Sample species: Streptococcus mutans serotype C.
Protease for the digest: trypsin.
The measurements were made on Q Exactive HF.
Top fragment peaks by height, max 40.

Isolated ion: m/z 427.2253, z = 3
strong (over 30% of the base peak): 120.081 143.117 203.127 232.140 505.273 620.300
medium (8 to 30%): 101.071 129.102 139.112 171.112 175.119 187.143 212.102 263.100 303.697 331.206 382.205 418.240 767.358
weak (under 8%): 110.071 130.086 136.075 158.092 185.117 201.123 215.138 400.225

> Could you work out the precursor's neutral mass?
(m/z − 1.00728) × 3 = 1278.654 Da.

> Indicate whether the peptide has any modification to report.
No, nothing to report.

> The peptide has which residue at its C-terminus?
R, that is, arginine.

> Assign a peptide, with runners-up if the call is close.
GLQTIFDSSVGR (confident)

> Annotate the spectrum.
* 101.071 = Imm-Q
* 120.081 = Imm-F
* 143.117 = a_2
* 158.092 = y_1-17
* 171.112 = b_2
* 175.119 = y_1
* 187.143 = int TI-28
* 215.138 = int TI
* 232.140 = y_2
* 263.100 = int FD
* 331.206 = y_3
* 382.205 = b_4-18
* 400.225 = b_4
* 418.240 = y_4
* 505.273 = y_5
* 620.300 = y_6
* 767.358 = y_7

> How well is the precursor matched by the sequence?
By calculation the m/z is 427.2262, which means an error of -2.1 ppm.

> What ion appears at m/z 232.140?
m/z 232.140 is identified as y_2, representing the last 2 residues (GR), charge 1+.